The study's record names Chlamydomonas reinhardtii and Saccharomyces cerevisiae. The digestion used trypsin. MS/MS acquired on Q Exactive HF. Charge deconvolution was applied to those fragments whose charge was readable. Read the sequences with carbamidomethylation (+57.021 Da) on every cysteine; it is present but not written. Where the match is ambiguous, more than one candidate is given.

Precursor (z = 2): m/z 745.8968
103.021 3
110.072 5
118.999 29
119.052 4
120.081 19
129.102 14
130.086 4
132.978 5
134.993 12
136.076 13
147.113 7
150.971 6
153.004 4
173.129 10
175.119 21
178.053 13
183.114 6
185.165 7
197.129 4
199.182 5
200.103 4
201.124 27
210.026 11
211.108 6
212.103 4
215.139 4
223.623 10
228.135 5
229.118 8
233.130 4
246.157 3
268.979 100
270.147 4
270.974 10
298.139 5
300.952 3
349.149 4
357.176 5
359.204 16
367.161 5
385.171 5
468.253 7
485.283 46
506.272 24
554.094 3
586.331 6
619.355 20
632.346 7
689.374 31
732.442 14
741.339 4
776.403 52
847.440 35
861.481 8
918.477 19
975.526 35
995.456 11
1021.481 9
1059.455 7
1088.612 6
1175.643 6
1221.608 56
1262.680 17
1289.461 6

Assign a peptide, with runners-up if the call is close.
EVSSINEIIFPSR - 0.99

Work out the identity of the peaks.
ion	m/z
y1	175.12
y3	359.20
y4	506.27
y5	619.36
y6	732.44
y7	861.48
y8	975.53
y9	1088.61
y10	1175.64
y11	1262.68
b2	229.12
b2-18	211.11
b3-18	298.14
b4-18	385.17
b7-18	741.34
a2	201.12
internal INE	357.18
immonium F	120.08

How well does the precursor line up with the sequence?
Theoretical m/z 745.8961; mass error +0.9 ppm.

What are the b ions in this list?
b2.

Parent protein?
Uncharacterized protein YML119W (YML119W, Q03208, Saccharomyces cerevisiae), residues 134 to 146.

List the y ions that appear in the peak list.
y1, y3, y4, y5, y6, y7, y8, y9, y10 and y11.